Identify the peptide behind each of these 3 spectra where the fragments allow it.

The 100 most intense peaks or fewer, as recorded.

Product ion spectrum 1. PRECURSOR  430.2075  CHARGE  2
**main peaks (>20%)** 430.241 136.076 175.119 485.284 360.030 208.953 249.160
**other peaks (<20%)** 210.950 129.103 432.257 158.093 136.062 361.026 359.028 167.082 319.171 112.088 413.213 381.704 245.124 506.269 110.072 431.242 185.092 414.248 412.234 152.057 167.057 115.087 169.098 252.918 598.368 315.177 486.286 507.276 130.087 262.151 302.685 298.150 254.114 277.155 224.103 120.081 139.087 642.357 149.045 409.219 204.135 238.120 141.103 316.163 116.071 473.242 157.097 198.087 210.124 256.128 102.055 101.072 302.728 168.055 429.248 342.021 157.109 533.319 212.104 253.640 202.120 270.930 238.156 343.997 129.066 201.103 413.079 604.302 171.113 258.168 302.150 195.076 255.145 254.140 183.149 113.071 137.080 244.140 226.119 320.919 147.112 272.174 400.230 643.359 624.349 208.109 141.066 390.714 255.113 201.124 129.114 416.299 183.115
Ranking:
1. YLAVAS(+79.97)R | very strong, 99%
Theoretical neutral mass: 858.4001 Da
Annotated peaks: 175.119 y1 | 277.155 b2 | 157.109 y1-H2O | 158.093 y1-NH3 | 244.140 y2-H3PO4 | 315.177 y3-H3PO4 | 414.248 y4-H3PO4 | 485.284 y5-H3PO4 | 598.368 y6-H3PO4 | 249.160 a2 | 112.088 imm. R-NH3 | 129.114 imm. R | 136.076 imm. Y | 137.080 imm. Y iso1 | 486.286 y5-H3PO4 iso1

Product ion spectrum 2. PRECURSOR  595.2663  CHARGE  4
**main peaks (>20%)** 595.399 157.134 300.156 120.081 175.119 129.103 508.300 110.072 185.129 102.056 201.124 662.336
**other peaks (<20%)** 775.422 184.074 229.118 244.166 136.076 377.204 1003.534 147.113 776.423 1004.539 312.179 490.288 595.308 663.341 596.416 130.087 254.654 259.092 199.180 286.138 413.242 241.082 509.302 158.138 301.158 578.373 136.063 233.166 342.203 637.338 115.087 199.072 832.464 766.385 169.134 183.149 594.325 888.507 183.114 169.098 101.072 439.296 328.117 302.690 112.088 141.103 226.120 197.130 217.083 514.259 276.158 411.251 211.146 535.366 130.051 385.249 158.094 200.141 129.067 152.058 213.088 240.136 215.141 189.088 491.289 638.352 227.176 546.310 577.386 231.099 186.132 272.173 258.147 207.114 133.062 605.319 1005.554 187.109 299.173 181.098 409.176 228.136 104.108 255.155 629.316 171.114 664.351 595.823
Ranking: unidentified

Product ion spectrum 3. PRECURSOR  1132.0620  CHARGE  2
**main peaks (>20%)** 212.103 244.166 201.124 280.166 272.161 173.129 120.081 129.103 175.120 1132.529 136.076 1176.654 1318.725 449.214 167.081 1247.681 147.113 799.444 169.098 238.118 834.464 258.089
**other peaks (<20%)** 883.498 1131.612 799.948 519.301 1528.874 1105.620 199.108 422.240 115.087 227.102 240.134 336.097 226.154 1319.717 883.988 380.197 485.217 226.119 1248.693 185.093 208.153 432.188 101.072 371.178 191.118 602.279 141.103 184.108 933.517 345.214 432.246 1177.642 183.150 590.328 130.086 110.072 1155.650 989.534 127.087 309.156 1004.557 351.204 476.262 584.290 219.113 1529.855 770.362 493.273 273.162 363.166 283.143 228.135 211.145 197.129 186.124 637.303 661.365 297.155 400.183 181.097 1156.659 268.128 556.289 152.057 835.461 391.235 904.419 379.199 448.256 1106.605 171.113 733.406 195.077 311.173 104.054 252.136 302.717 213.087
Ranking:
1. TSPNPAS(+79.97)PLAAATAVTTSLSTPK | very strong, 99%
Theoretical neutral mass: 2262.1145 Da
Annotated peaks: 147.113 y1 | 244.166 y2 | 345.214 y3 | 432.246 y4 | 733.406 y7 | 834.464 y8 | 933.517 y9 | 1004.557 y10 | 1105.620 y11 | 1176.654 y12 | 1247.681 y13 | 1318.725 y14 | 1528.874 y16 | 400.183 b4 | 129.103 y1-H2O | 130.086 y1-NH3 | 226.154 y2-H2O | 799.444 y17-H3PO4^2 | 883.498 y19-H3PO4^2 | 268.128 b3-H2O | 637.303 b7-H3PO4 | 272.161 internal TAV | 283.143 internal NPA | 309.156 internal PNP | 336.097 internal PAS(+79.97) | 380.197 internal PNPA | 273.162 internal TAV iso1 | 799.948 y17-H3PO4^2 iso1 | 835.461 y8 iso1 | 883.988 y19-H3PO4^2 iso1 | 1106.605 y11 iso1 | 1177.642 y12 iso1 | 1248.693 y13 iso1 | 1319.717 y14 iso1 | 1529.855 y16 iso1

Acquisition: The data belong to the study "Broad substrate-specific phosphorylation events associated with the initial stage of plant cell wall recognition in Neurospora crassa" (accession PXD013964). The origin of the sample is Neurospora crassa. The study asks how Neurospora crassa changes protein phosphorylation in the first minutes after sensing plant cell wall-related sugars. Sucrose-grown wild-type mycelium was starved briefly, then shifted for 2 min to D-galacturonic acid plus L-rhamnose, D-glucose, D-xylose, cellobiose or glucomannodextrins, or kept for 1 h without carbon, with 4 biological replicates. Global proteome and IMAC-enriched phosphoproteome were measured label-free. The measurements were made on Q Exactive.